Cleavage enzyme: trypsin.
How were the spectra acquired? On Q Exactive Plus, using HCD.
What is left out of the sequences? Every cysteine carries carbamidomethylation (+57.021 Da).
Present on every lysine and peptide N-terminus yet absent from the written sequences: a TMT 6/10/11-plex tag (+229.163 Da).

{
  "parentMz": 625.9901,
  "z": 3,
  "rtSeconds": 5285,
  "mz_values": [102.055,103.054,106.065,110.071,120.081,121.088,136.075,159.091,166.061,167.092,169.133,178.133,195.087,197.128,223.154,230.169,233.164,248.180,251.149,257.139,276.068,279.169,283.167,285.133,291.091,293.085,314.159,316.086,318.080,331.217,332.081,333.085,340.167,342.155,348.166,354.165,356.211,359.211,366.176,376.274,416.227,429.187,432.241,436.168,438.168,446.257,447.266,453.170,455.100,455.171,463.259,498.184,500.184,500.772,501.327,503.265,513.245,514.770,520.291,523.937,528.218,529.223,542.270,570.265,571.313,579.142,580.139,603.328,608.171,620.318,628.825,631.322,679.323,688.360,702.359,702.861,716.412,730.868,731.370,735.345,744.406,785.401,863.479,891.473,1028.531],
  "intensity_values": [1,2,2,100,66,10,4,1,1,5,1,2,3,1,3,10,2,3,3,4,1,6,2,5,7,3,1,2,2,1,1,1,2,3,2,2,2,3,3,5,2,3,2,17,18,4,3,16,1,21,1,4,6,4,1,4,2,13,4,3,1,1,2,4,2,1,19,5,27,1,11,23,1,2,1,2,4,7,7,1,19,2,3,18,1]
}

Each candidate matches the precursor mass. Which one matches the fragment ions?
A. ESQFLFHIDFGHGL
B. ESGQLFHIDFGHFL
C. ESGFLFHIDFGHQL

Best fit: B

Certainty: near certain, 99%
Assigned peaks:
102.055: E immonium
110.071: H immonium
120.081: F immonium
167.092: int(GH-CO)
195.087: int(GH)
223.154: int(HI-CO)
230.169: whole tag
251.149: int(HI)
257.139: int(FH-CO)
279.169: y2
285.133: int(FH)
331.217: a1
342.155: int(FGH)
359.211: b1
366.176: int(HID)
416.227: y3
503.265: b3
513.245: int(FHID)
514.770: b7++
571.313: b8++
603.328: a4
620.318: y5
628.825: b9++
631.322: b4
702.359: b10++
702.861: b10++ iso1
716.412: a5
730.868: b11++
731.370: b11++ iso1
735.345: y6
744.406: b5
863.479: a6
891.473: b6
1028.531: b7